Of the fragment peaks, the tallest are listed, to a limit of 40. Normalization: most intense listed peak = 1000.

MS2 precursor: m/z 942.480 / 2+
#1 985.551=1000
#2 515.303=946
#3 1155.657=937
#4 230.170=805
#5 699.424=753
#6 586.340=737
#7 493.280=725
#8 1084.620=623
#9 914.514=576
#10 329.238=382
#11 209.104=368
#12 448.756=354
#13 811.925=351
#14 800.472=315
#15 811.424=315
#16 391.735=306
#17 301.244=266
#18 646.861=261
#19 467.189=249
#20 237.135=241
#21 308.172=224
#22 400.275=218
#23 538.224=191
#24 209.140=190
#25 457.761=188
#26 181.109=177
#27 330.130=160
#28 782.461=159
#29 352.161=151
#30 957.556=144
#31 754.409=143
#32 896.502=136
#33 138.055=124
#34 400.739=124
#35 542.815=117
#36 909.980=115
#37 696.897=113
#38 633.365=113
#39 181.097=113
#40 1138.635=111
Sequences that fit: {"(+229.16)-VADALTNAVAHVDDM(+15.99)P": "80%", "(+229.16)-VADALTNAVAHVDDMP(+15.99)": "10%"}
These differ only in where the modification sits.
Protein: Hemoglobin subunit alpha (HBA1, P69905)
Organism: Homo sapiens
Fragment assignments (best match): 329.24 -> b1 +(+229.16)-V | 400.28 -> b2 +A | 515.30 -> b3 +D | 586.34 -> b4 +A | 699.42 -> b5 +L | 800.47 -> b6 +T | 914.51 -> b7 +N | 985.55 -> b8 +A | 1084.62 -> b9 +V | 1155.66 -> b10 +A | 646.86 -> b11^2+ +H | 811.42 -> b14^2+ +VDD | 782.46 -> b6-H2O | 896.50 -> b7-H2O | 1138.64 -> b10-NH3 | 301.24 -> a1 | 957.56 -> a8 | 181.11 -> internal AH-CO | 209.10 -> internal AH | 209.14 -> internal HV-CO | 237.14 -> internal HV | 308.17 -> internal VAH | 330.13 -> internal VDD | 352.16 -> internal HVD | 467.19 -> internal HVDD | 230.17 -> intact tag | 811.93 -> b14^2+ isotope

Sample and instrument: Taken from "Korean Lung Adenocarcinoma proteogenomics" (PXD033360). Organism: Homo sapiens. Sample conditions: material: lung tissue; clinical group: never-smoker lung adenocarcinoma without EGFR or ALK alteration; extract: tryptic peptides, high-pH reversed-phase fraction, global proteome; fraction: 11. Protease: trypsin. Acquisition: HCD on Q Exactive.